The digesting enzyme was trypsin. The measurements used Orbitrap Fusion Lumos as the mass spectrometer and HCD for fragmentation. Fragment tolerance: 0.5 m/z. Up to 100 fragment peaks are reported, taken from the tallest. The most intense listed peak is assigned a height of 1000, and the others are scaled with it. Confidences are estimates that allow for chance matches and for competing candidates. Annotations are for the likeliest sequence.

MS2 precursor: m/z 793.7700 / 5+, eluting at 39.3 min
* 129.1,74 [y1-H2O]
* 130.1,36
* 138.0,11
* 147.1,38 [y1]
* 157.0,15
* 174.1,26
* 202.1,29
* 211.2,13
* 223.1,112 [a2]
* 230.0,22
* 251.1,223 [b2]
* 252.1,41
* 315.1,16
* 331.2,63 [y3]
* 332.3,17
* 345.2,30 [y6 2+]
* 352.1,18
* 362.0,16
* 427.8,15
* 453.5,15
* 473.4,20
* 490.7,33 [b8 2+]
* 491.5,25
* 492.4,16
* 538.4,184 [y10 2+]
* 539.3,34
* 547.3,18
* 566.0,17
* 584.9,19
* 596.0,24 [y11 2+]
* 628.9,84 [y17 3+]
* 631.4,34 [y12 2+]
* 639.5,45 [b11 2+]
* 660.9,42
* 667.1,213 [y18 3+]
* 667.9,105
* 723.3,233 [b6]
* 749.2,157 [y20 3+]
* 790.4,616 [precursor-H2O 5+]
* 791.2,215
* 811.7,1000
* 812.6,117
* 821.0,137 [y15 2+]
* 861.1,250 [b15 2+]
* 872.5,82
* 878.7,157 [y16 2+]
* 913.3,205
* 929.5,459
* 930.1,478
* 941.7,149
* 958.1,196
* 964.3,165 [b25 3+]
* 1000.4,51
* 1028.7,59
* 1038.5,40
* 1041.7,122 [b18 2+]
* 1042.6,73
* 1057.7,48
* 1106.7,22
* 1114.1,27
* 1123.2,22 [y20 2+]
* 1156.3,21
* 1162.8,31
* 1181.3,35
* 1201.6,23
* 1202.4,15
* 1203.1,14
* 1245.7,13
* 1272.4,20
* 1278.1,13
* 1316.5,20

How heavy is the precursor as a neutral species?
It comes to 3963.814 Da, via (m/z − 1.00728) × 5.

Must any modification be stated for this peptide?
No reportable modification.

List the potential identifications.
- HLTQQDTRPAEQSLDMDDKDYSEADGLSERTTPSK, probability 99%

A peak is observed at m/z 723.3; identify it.
At m/z 723.3: b6, corresponding to the first 6 residues (HLTQQD), charge 1+.

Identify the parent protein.
Band 4.1-like protein 1 (Epb41l1, Q9Z2H5), residues 48 to 82.